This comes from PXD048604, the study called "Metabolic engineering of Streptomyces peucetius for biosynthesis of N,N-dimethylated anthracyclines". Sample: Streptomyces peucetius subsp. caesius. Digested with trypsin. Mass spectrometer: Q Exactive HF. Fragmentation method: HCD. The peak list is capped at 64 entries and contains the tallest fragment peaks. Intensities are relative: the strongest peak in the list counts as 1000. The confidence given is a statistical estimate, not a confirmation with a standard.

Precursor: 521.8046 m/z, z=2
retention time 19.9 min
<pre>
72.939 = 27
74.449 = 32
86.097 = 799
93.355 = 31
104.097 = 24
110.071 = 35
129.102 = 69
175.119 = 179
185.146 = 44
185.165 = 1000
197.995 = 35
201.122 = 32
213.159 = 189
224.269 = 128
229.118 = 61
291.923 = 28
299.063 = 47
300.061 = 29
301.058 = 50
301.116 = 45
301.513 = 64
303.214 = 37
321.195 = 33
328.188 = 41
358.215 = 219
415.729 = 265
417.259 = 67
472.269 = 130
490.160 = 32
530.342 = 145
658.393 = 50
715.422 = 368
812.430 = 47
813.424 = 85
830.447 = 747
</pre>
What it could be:
1) VIDGQLNKR (prob. 99%)
Modifications: none
Formula: C44H79N15O14
Monoisotopic mass: 1041.5931 Da
Precursor mass error: +1.5 ppm
Intensity explained: 87%
Stretches of unproven order: none
Interpreted peaks:
185.165  a(2)
86.097  L/I immonium
830.447  y(7)
715.422  y(6)
415.729  y(7)²⁺
358.215  y(6)²⁺
213.159  b(2)
175.119  y(1)
530.342  y(4)
472.269  y(8)²⁺
813.424  y(7)-NH3
417.259  y(3)
229.118  internal ID
658.393  y(5)
812.430  y(7)-H2O
301.116  internal DGQ
328.188  b(3)
303.214  y(2)
321.195  y(5)-NH3²⁺
201.122  internal ID-CO